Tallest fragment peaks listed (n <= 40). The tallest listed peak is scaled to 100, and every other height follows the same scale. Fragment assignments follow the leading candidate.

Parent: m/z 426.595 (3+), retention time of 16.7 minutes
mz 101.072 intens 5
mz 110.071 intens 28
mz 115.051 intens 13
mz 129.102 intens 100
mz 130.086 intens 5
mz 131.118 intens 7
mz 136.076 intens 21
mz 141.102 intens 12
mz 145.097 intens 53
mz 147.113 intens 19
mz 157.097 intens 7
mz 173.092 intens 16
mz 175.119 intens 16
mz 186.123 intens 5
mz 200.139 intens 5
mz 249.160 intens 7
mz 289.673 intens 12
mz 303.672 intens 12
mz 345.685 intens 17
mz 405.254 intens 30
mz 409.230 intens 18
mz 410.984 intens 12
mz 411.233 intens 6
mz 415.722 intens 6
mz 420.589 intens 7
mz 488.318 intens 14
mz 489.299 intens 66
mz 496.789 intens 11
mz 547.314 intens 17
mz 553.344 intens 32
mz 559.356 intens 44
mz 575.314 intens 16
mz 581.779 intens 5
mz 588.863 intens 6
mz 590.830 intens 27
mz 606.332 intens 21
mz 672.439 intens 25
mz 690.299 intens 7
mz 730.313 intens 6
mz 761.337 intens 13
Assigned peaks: 147.113 y1 +K | 488.318 y3 +K[+114.0429]V | 559.356 y4 +A | 672.439 y5 +I | 405.254 y6^2+ +H | 489.299 y8^2+ +PA | 553.344 y9^2+ +K | 588.863 y10^2+ +A | 173.092 b2 +TA | 606.332 b6 | 303.672 b6^2+ | 129.102 y1-H2O | 130.086 y1-NH3 | 145.097 a2 | 420.589 precursor-H2O^3+ | 200.139 int. AK | 110.071 imm(H)
Rank 1: TAKPAHIAK[+114.0429]VK
Probability: 0.99
PTMs: a diglycine remnant of ubiquitin on K9 | Backbone bonds with an ion: 8 of 10 | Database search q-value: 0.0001 | Protein: E3 ubiquitin-protein ligase TRIP12 (Trip12, G5E870) | Order not shown by the fragments: P4-A5, K9-V10

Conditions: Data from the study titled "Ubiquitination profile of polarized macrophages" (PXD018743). Source species: Mus musculus. The sample: material: macrophages; treatment: vehicle (PBS); extract: K-ε-GG ubiquitin remnant peptide enrichment. Proteins were subjected to digestion with trypsin. MS/MS on Q Exactive, fragmentation by HCD.